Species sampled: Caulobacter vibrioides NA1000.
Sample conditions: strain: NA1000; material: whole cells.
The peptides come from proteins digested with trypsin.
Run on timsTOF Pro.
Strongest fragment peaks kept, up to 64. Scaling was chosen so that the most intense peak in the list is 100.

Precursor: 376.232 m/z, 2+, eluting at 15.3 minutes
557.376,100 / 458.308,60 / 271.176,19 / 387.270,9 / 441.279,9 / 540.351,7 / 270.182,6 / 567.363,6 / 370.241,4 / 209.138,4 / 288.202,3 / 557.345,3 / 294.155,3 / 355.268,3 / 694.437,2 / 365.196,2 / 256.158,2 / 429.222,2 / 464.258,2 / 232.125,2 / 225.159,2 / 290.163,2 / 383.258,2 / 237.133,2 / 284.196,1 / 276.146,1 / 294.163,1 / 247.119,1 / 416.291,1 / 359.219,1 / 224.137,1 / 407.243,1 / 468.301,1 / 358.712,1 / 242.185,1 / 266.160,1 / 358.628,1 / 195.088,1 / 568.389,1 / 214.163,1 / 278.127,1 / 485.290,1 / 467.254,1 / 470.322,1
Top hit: GHVAVIR (prob. 99%)
PTMs: none
Formula: C33H58N12O8
Theoretical neutral mass: 750.4501 Da
Intensity explained: 85%
Cleavages seen: 5 of 6
Protein: ADP-heptose--LPS heptosyltransferase (CCNA_01103, A0A0H3C7B3)
Peak annotations:
- 195.088: b2
- 209.138: int(HV-CO)
- 237.133: int(HV)
- 266.160: a3
- 270.182: int(VAV)
- 271.176: y2-NH3
- 276.146: b3-H2O
- 284.196: int(AVI)
- 288.202: y2
- 294.155: b3
- 365.196: b4
- 370.241: y3-NH3
- 387.270: y3
- 407.243: int(HVAV)
- 441.279: y4-NH3
- 458.308: y4
- 464.258: b5
- 540.351: y5-NH3
- 557.376: y5
- 694.437: y6